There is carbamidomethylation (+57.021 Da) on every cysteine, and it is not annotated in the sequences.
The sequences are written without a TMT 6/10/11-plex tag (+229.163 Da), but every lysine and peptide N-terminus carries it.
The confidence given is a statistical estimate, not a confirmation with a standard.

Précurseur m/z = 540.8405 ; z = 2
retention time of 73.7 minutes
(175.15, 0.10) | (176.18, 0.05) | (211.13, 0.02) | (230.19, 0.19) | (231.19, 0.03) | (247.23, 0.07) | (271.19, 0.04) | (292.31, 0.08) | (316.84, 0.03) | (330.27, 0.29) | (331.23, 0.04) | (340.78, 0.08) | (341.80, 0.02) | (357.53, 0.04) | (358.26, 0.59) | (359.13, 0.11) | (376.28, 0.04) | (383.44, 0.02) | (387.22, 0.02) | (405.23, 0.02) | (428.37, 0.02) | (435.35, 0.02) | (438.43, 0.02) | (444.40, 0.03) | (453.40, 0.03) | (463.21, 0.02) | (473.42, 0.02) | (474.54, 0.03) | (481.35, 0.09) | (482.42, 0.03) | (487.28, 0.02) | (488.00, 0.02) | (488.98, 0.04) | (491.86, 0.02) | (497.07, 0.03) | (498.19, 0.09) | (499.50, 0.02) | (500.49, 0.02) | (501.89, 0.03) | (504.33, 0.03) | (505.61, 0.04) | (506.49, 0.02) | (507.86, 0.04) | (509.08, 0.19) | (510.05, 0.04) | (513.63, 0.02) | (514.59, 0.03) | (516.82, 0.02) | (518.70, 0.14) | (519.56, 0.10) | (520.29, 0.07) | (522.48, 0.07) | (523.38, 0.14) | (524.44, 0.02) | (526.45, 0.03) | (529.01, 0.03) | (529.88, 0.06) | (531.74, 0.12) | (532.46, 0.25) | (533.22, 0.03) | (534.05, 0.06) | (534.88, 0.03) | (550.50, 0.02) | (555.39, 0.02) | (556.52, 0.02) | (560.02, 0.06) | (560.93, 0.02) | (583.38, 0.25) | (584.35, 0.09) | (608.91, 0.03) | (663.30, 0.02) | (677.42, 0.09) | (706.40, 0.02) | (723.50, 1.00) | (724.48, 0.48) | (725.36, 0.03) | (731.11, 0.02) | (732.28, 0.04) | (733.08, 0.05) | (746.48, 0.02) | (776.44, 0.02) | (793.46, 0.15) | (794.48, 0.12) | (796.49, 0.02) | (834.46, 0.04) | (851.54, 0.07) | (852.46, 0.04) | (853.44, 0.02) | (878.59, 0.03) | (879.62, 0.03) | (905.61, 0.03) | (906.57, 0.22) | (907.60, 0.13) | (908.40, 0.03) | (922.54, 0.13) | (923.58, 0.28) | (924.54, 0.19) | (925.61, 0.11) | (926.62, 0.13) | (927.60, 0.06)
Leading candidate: QPQPLLR, 0.75
Precursor neutral mass: 1079.666 Da
Peaks accounted for: 175.15: y1 | 271.19: y2-NH3 | 330.27: a1 | 358.26: b1 | 359.13: b1 isotope | 481.35: y4-NH3 | 482.42: y4-NH3 isotope | 531.74: p-H2O(2+) | 555.39: a3 | 583.38: b3 | 584.35: b3 isotope | 706.40: y6-NH3 | 723.50: y6 | 724.48: y6 isotope | 776.44: b5-NH3 | 793.46: b5 | 906.57: b6 | 907.60: b6 isotope

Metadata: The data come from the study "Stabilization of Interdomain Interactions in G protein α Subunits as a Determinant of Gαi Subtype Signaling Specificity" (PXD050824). Organism: Homo sapiens. Proteins were digested with trypsin. Measured on Orbitrap Fusion (CID). The fragment scans are low resolution (about ±0.5 m/z).